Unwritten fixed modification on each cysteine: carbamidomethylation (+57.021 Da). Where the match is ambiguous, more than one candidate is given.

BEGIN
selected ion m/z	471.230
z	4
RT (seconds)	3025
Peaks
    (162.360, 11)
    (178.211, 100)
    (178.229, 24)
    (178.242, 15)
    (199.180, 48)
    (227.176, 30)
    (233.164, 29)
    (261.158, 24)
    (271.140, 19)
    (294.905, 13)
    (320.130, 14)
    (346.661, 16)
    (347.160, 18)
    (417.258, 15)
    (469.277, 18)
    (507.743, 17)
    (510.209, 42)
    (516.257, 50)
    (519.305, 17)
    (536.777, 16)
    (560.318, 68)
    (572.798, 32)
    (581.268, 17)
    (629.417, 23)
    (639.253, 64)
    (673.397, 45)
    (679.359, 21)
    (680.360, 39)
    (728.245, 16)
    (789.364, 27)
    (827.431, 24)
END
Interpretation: (-17.03)-QFHNEVLK(+114.04)AHNEYR (0.90)
Mods: cyclisation to pyroglutamate on the N-terminus and a diglycine remnant of ubiquitin on K8
Molecular formula: C83H120N26O25
Calculated mass: 1880.8918 Da
Bond coverage: 6 of 13
Protein match: Golgi-associated plant pathogenesis-related protein 1 (GLIPR2, Q9H4G4)
Species: Homo sapiens
Order not shown by the fragments: Q1-N4, A9-H10, N11-R14
What each peak is: y(4) = 581.268 | y(6) = 789.364 | y(7)++ = 516.257 | y(8)++ = 572.798 | b(4) = 510.209 | b(5) = 639.253 | b(5)++ = 320.130 | y(7)-NH3++ = 507.743

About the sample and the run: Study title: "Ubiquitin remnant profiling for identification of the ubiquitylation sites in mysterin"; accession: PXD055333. The sample was obtained from Homo sapiens. Recorded for this sample: strain: HEK293T; material: cells; extract: K-ε-GG ubiquitin remnant peptide enrichment. Cleavage enzyme: trypsin. Note that the data were acquired on Orbitrap Fusion Lumos with HCD fragmentation.